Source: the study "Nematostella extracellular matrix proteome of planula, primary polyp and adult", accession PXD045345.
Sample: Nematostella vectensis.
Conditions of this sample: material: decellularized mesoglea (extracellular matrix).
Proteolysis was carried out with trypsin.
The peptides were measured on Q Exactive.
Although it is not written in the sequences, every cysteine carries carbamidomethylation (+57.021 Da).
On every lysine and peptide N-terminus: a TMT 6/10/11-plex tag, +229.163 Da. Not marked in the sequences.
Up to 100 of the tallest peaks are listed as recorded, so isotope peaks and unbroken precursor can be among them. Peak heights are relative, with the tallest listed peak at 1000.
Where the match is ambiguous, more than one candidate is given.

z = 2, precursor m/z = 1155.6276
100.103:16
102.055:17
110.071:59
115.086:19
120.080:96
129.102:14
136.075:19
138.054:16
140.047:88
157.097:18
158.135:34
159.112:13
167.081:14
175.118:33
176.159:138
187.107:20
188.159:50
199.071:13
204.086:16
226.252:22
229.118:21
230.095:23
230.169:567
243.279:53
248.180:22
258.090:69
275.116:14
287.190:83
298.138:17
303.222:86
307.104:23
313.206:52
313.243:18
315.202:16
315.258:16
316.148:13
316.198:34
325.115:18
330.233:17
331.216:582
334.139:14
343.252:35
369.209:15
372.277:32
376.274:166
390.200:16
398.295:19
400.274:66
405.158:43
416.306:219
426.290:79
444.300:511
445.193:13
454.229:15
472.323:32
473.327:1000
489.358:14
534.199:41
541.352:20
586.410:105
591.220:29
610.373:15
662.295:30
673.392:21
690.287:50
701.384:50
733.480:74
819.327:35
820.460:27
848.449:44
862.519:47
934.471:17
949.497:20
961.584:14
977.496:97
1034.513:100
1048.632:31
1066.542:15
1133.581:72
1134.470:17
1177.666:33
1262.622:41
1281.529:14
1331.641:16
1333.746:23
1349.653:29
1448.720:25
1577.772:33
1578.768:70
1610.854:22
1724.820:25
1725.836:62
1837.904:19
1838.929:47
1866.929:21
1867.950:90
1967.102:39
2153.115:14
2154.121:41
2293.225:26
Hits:
* TIPCFEGVESVEFLPK, firm
Mods: only the fixed ones
Formula: C101[13C]8H170N20[15N]2O30S
Mass error: +1.0 ppm
Intensity explained: 74%
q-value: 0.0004
From protein: U3 small nucleolar RNA-associated protein 13 C-terminal domain-containing protein (NEMVEDRAFT_v1g217387, A7STS6)
Location: 239-254
Neutral mass: 2309.241 Da
Residues whose order the peaks leave open: none
Ions assigned: 102.055: imm(E) | 120.080: imm(F) | 129.102: GV-CO internal | 157.097: GV internal | 159.112: SV-CO internal | 187.107: SV internal | 229.118: VE internal | 230.095: PC-CO internal | 230.169: whole tag | 258.090: PC internal | 298.138: VES-H2O internal | 303.222: a1 | 316.148: VES internal | 331.216: b1 | 334.139: FEG internal | 376.274: y1 | 390.200: EFL internal | 405.158: PCF internal | 416.306: a2 | 426.290: b2-H2O | 444.300: b2 | 445.193: ESVE internal | 473.327: y2 | 534.199: PCFE internal | 541.352: b3 | 586.410: y3 | 591.220: PCFEG internal | 673.392: a4 | 690.287: PCFEGV internal | 701.384: b4 | 733.480: y4 | 820.460: a5 | 848.449: b5 | 862.519: y5 | 949.497: a6 | 961.584: y6 | 977.496: b6 | 1034.513: b7 | 1048.632: y7 | 1133.581: b8 | 1177.666: y8 | 1262.622: b9 | 1331.641: b10-H2O | 1333.746: y10 | 1349.653: b10 | 1448.720: b11 | 1577.772: b12 | 1724.820: b13 | 1837.904: b14 | 1866.929: y14